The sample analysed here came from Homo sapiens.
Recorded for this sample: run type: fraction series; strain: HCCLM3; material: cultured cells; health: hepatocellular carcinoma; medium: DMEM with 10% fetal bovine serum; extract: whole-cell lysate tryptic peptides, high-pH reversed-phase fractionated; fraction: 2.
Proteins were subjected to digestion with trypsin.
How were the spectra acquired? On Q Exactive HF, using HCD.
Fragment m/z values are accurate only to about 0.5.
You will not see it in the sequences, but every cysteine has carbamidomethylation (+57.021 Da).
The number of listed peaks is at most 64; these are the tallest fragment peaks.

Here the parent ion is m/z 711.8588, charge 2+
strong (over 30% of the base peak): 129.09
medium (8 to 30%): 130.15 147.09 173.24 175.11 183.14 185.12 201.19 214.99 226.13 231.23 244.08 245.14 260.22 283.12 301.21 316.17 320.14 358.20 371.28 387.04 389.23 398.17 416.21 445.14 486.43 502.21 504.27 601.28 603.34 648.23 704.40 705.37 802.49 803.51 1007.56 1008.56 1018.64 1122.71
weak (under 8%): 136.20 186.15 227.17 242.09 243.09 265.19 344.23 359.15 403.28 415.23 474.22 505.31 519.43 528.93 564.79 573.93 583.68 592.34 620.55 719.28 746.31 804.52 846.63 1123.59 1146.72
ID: GDKDGFVTVDELK
Match confidence: 0.99
PTMs: none
Formula: C62H99N15O23
Error: -0.5 ppm
Explained intensity: 52%
Bond coverage: 9 of 12
From protein: Calumenin (CALU, O43852)
Protein positions: 82-94
Species: Homo sapiens
Observed mass: 1421.703 Da
Ion assignments: y1 147.09; y2 260.22; y3 389.23; y4 504.27; y5 603.34; y6 704.40; y7 803.51; y9 1007.56; y10 1122.71; b3 301.21; b4 416.21; b7 719.28; y1-H2O 129.09; y3-H2O 371.28; b3-H2O 283.12; b4-H2O 398.17; b8-H2O 802.49; a5 445.14; a6 592.34; y4 isotope 505.31; y6 isotope 705.37; y7 isotope 804.52; y9 isotope 1008.56; y10 isotope 1123.59